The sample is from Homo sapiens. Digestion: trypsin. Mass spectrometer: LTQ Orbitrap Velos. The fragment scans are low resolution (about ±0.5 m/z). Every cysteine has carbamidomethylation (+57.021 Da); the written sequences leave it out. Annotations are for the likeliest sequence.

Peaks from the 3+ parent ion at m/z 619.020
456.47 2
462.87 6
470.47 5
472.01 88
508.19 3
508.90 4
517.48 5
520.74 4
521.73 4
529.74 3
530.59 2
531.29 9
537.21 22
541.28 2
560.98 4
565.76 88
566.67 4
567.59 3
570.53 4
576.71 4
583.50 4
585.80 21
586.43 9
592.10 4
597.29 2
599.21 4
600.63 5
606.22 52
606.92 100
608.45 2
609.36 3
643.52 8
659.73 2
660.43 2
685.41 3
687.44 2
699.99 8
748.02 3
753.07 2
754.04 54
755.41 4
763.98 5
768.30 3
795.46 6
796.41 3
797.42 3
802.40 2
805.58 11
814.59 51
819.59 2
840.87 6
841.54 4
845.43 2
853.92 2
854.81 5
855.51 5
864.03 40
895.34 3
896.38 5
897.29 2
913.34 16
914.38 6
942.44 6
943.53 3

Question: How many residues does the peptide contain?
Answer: The peptide is 16 residues long.

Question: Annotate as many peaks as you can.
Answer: {"472.01": "y8++", "531.29": "y4", "585.80": "y10++", "643.52": "y11++", "660.43": "y5", "685.41": "b6", "699.99": "y12++", "754.04": "b14-H2O++", "805.58": "y14-H2O++", "814.59": "y14++", "864.03": "y15++", "913.34": "b8", "914.38": "b8 isotope", "942.44": "y8", "943.53": "y8 isotope"}

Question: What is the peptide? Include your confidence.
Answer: KVTQLDLDGPKELSRR - confident

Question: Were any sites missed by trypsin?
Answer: Cleavage was missed after K1, K11 and R15, for a total of 3.

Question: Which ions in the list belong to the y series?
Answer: y4, y5, y8, y10, y11, y12, y14 and y15.